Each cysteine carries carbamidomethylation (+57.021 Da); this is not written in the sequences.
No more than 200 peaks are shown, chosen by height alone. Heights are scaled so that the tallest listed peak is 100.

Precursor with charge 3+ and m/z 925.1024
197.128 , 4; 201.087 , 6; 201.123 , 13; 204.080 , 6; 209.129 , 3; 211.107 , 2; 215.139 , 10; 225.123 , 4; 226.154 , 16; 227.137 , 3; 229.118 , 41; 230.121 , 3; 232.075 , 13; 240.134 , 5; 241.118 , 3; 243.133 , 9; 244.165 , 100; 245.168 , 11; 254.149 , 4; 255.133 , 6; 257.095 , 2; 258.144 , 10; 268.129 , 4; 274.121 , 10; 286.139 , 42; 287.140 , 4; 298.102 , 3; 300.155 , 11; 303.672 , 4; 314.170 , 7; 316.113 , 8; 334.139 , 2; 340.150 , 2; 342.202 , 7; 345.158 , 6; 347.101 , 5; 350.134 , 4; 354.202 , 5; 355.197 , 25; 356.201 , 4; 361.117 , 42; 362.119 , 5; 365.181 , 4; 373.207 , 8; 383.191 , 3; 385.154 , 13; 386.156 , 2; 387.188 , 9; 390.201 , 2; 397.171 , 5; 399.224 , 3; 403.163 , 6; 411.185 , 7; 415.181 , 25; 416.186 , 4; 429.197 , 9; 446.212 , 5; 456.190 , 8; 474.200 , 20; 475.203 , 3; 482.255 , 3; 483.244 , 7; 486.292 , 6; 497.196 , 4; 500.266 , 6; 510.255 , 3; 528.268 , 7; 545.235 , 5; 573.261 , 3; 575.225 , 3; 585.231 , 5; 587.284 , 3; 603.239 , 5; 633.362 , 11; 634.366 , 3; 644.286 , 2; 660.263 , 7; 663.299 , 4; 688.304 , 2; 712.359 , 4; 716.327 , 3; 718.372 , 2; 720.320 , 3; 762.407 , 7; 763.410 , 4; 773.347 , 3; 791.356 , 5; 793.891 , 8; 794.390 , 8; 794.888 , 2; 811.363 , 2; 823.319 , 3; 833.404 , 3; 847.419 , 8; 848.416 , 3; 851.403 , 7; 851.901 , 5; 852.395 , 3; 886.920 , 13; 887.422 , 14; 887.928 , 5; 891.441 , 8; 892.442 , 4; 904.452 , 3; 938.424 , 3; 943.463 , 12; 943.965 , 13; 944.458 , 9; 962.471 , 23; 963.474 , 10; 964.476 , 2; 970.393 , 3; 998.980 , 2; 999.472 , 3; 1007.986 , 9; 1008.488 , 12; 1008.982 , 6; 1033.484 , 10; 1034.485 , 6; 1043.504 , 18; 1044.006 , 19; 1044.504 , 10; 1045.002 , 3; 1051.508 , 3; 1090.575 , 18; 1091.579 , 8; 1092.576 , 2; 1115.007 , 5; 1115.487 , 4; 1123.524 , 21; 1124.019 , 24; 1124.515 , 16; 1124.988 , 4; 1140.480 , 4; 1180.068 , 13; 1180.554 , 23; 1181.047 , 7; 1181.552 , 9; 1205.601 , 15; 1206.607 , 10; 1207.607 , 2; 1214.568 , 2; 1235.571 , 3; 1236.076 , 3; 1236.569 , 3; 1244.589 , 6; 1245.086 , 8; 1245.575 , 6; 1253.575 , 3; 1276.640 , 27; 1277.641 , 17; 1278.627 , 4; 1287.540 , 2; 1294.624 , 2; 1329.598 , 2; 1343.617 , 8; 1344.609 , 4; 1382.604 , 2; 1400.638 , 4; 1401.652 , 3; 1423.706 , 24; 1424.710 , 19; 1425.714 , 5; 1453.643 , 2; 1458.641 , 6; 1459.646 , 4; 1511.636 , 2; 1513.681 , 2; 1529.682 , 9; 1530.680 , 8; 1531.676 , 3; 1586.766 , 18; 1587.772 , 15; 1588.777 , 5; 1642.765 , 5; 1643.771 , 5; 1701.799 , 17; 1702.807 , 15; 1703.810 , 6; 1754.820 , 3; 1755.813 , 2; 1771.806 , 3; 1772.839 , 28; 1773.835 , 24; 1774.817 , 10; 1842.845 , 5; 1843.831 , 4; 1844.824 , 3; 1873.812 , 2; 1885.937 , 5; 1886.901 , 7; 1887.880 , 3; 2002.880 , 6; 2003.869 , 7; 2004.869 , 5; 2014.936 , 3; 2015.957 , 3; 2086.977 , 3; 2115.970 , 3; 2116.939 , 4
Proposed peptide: GEVELCAEIADYFADKAEEFLEPK
Posterior probability: 99%
Also possible: none close
Formula: C124H185N27O43S
Mass error: +0.5 ppm
Explained intensity: 73%
Protein: NAD-dependent succinate-semialdehyde dehydrogenase (IGS65_007430, A0AAX1K196)
Protein positions: 83-106
Organism: Streptococcus mutans
Neutral mass: 2772.285 Da
Order not fixed by the main ion series: G1-V3, P23-K24
Assigned peaks: 201.087 is AE internal; 201.123 is EV-CO internal; 204.080 is CA-CO internal; 211.107 is EV-H2O internal; 215.139 is EL-CO internal; 225.123 is EL-H2O internal; 226.154 is y2-H2O+; 227.137 is y2-NH3+; 229.118 is EV internal; 230.121 is EV internal M+1; 232.075 is CA internal; 243.133 is EL internal; 244.165 is y2+; 245.168 is y2+ M+1; 258.144 is a3+; 268.129 is b3-H2O+; 274.121 is LC internal; 286.139 is b3+; 287.140 is b3+ M+1; 300.155 is IAD internal; 314.170 is AEI internal; 334.139 is FAD internal; 342.202 is VEL internal; 345.158 is LCA internal; 350.134 is ADY internal; 355.197 is y3-H2O+; 356.201 is y3-H2O+ M+1; 361.117 is CAE internal; 362.119 is CAE internal M+1; 373.207 is y3+; 385.154 is ELC-H2O internal; 386.156 is ELC-H2O internal M+1; 387.188 is a4+; 390.201 is EFL internal; 397.171 is b4-H2O+; 403.163 is ELC internal; 415.181 is b4+; 416.186 is b4+ M+1; 429.197 is EIAD internal; 474.200 is ELCA internal; 475.203 is ELCA internal M+1; 486.292 is y4+; 510.255 is b5-H2O+; 528.268 is b5+; 633.362 is y5+; 634.366 is y5+ M+1; 688.304 is b6+; 712.359 is y12++; 762.407 is y6+; 763.410 is y6+ M+1; 793.891 is y13++; 794.390 is y13++ M+1; 794.888 is y13++ M+2; 851.403 is y14++; 851.901 is y14++ M+1; 852.395 is y14++ M+2; 886.920 is y15++; 887.422 is y15++ M+1; 887.928 is y15++ M+2; 891.441 is y7+; 892.442 is y7+ M+1; 943.463 is y16++; 943.965 is y16++ M+1; 962.471 is y8+; 963.474 is y8+ M+1; 964.476 is y8+ M+2; 998.980 is y17-H2O++; 1007.986 is y17++; 1008.488 is y17++ M+1; 1008.982 is y17++ M+2; 1043.504 is y18++; 1044.006 is y18++ M+1; 1044.504 is y18++ M+2; 1045.002 is y18++ M+3; 1090.575 is y9+; 1091.579 is y9+ M+1; 1092.576 is y9+ M+2; 1115.007 is y19-NH3++; 1123.524 is y19++; 1124.019 is y19++ M+1; 1124.515 is y19++ M+2; 1180.068 is y20++; 1205.601 is y10+; 1206.607 is y10+ M+1; 1207.607 is y10+ M+2; 1235.571 is y21-H2O++; 1236.076 is y21-H2O++ M+1; 1236.569 is y21-H2O++ M+2; 1244.589 is y21++; 1245.086 is y21++ M+1; 1276.640 is y11+; 1277.641 is y11+ M+1; 1423.706 is y12+; 1424.710 is y12+ M+1; 1425.714 is y12+ M+2; 1586.766 is y13+; 1587.772 is y13+ M+1; 1588.777 is y13+ M+2; 1701.799 is y14+; 1702.807 is y14+ M+1; 1703.810 is y14+ M+2; 1754.820 is y15-H2O+; 1755.813 is y15-H2O+ M+1; 1772.839 is y15+; 1773.835 is y15+ M+1; 1885.937 is y16+

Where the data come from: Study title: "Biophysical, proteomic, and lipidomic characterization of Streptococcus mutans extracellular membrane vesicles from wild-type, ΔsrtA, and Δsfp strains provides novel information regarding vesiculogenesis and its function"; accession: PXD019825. Taxon: Streptococcus mutans serotype C. Conditions of this sample: material: cytoplasmic membrane; medium: Terleckyj defined medium; genotype: wild type. Digested with trypsin. Instrument of acquisition: Q Exactive HF.